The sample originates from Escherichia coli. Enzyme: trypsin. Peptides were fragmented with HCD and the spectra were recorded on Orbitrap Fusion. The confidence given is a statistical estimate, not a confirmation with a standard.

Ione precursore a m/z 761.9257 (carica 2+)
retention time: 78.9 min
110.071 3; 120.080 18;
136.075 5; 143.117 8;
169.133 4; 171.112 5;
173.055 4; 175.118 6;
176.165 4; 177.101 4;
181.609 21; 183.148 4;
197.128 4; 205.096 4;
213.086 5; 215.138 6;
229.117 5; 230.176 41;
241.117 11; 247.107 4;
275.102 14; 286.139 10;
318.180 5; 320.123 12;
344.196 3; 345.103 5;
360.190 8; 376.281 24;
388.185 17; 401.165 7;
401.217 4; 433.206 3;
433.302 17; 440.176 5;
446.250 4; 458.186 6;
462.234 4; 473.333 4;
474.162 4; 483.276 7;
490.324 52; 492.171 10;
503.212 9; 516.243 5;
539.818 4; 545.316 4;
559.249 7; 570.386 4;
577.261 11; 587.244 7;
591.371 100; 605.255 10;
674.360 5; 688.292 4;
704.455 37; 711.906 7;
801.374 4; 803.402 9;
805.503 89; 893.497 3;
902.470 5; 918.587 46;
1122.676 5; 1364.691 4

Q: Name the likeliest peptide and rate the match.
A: DGLDGFITITGGK[TMT6plex]
How sure: 0.99
Could also be: n/a

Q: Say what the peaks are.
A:
y4	591.371
y6	805.503
y3	490.324
y7	918.587
y5	704.455
y1	376.281
Imm-F	120.080
y2	433.302
DGF internal	320.123
a6	577.261
b3	286.139
b6	605.255
GL-CO internal	143.117
b4	401.165
b6-H2O	587.244
IT internal	215.138
b5	458.186
y9	1122.676
LD internal	229.117
b5-H2O	440.176
GL internal	171.112
GFI internal	318.180
IT-H2O internal	197.128
GF internal	205.096
GF-CO internal	177.101
b8-H2O	801.374
b2	173.055

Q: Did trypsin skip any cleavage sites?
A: No, none.

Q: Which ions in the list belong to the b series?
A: b2, b3, b4, b5 and b6.